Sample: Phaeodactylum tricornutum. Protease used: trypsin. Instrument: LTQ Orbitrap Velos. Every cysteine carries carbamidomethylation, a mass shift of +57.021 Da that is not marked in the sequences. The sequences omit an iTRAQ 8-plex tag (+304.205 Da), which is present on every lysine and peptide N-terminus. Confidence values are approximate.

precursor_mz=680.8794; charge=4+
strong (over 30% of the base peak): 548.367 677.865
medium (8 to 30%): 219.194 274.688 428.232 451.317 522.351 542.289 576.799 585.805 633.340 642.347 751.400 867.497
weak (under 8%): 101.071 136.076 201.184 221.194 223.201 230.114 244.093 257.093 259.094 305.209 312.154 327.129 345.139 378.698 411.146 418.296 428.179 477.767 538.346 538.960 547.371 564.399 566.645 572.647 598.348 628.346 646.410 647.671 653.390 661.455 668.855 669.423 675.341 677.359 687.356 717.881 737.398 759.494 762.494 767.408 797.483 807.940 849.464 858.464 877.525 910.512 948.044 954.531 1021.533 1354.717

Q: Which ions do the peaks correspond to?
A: y1 451.317, y2 548.367, y2^2 274.688, y3 661.455, y4 762.494, y5 877.525, b4^2 378.698, b5^2 428.232, b6 954.531, b6^2 477.767, b7^2 542.289, b8^2 585.805, b9^2 642.347, b10 1354.717, b10^2 677.865, b11^2 751.400, b12^2 807.940, b13^2 858.464, b8-H2O^2 576.799, b9-H2O^2 633.340, b10-H2O^2 668.855, b13-H2O^2 849.464, b16-H2O^2 1021.533, internal-TQ 230.114, internal-QD 244.093, internal-TQD-H2O 327.129, internal-TQD 345.139, imm. Q 101.071, tag ion 305.209

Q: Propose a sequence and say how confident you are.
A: GHEQVVESIAFLTQDTIPK, confident, 99%